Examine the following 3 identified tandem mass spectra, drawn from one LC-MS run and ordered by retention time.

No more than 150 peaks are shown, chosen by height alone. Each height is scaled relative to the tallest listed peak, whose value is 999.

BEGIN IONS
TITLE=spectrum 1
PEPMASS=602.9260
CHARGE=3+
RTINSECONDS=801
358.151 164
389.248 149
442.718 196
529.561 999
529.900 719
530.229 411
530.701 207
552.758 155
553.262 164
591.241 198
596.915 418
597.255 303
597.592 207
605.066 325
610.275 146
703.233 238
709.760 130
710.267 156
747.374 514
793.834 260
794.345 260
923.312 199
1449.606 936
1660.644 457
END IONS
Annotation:
y4 389.248
y7 +GWD 747.374
y8++ +H 442.718
y10++ +GY 552.758
y11++ +N(deam) 610.275
y13 +DD 1449.606
y14++ +H 793.834
y14+++ 529.561
b3 +GYH 358.151
b6 +DDN(deam) 703.233
b8 +GY 923.312
b9++ +H 530.701
b12++ +GWD 709.760
b15 +GGK 1660.644
prec-H2O+++ 596.915
y14+++ isotope 529.900
y14+++ 2nd isotope 530.229
y10++ isotope 553.262
prec-H2O+++ isotope 597.255
prec-H2O+++ 2nd isotope 597.592
b12++ isotope 710.267
Plausible peptides:
* GYHDDN(deam)GYHGWDGGKK, firm
PTMs: deamidation on N6

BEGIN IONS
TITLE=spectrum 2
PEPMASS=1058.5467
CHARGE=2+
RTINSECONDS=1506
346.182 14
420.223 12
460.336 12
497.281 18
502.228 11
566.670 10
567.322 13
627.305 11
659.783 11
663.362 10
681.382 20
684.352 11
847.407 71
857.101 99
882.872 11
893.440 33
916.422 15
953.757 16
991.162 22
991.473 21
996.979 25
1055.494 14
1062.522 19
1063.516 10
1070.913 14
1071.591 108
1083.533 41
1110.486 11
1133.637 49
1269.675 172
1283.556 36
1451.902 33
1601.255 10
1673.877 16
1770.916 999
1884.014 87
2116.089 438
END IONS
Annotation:
y3 +IC(cam)K 420.223
y9 1071.591
y11 +PT 1269.675
y15 1673.877
y16 +P 1770.916
y17 +L 1884.014
b3 +TML 346.182
b6 +PPS 627.305
b7 +G 684.352
b8 +Y 847.407
prec 2116.089
int(PPSGY) 502.228
Plausible peptides:
* TMLPPSGYPTPAQLEIIC(cam)K, good
PTMs: carbamidomethylation on C18

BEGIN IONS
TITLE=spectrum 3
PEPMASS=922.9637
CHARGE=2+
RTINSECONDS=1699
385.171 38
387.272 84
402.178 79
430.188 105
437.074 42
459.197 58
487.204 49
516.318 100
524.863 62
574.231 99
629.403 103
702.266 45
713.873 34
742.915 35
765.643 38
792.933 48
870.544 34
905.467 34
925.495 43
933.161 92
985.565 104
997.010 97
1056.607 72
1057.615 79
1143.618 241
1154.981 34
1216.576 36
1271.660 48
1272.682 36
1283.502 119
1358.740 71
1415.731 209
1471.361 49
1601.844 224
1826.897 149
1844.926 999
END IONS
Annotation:
y3 +VIR 387.272
y4 +E 516.318
y5 +I 629.403
y7 +QI 870.544
y8 +D 985.565
y9 +A 1056.607
y10 +S 1143.618
y12 +SQ 1358.740
y13 +G 1415.731
y14 +W 1601.844
b5 487.204
b6 +S 574.231
a5 459.197
prec 1844.926
int(AWGS) 402.178
y9 isotope 1057.615
Plausible peptides:
* N(deam)GAWGSQSADQIIEVIR, good
PTMs: deamidation on N1

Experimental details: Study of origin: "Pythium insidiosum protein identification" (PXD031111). Sample origin: Pythium sp. PV So7. The study profiles the secreted/extracellular proteome (secretome) of the human and animal pathogenic oomycete Pythium insidiosum, strain Pi-S, a clinical isolate. Cell-free culture filtrates from cultures grown at ambient (25 °C) and body (37 °C) temperature were analysed in duplicate to find temperature-responsive secreted proteins. Conditions of this sample: strain: Pi-S; material: cell-free culture filtrate; medium: Sabouraud dextrose broth; time: 7 days; treatment: 37 °C (body temperature). The protein sample was treated with trypsin for digestion. The measurements were made on Bruker Daltonics micrOTOF series.